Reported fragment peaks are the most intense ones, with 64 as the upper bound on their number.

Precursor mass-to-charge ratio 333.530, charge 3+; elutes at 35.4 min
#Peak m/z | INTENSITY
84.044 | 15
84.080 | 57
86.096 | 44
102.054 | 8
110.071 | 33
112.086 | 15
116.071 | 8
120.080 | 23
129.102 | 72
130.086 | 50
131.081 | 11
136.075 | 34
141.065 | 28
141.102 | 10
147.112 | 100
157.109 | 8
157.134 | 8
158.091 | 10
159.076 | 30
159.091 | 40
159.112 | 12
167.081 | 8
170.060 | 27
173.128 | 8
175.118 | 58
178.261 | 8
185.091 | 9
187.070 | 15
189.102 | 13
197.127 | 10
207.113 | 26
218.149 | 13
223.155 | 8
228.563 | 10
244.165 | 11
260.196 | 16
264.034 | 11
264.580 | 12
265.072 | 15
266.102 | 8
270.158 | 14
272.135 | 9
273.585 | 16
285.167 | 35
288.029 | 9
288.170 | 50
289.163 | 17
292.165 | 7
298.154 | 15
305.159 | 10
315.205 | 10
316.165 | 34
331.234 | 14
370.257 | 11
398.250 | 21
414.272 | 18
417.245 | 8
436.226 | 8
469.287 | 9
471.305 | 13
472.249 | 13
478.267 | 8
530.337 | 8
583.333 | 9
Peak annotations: y1 +K at 147.11, y2 +A at 218.15, y3 +P at 315.21, b2 +RQ at 285.17, b3 +L at 398.25, b4 +A at 469.29, b5 +N at 583.33, b5++ at 292.17, y1-H2O at 129.10, y1-NH3 at 130.09, a3 at 370.26, Q-NH3 immonium at 84.04, K-NH3 immonium at 84.08, L/I immonium at 86.10, R-NH3 immonium at 112.09
Peptide call: RQLANTPAK - almost certain, 99%
Modifications: none
Chemical formula: C42H75N15O13
Monoisotopic mass: 997.5669 Da
Explained intensity: 37%
Cleavages seen: 7 of 8
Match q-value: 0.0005
Residues whose order the peaks leave open: R1-Q2

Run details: Recorded for this sample: organism: Saccharomyces cerevisiae. Protein digestion was performed with trypsin. Fragmentation used: HCD.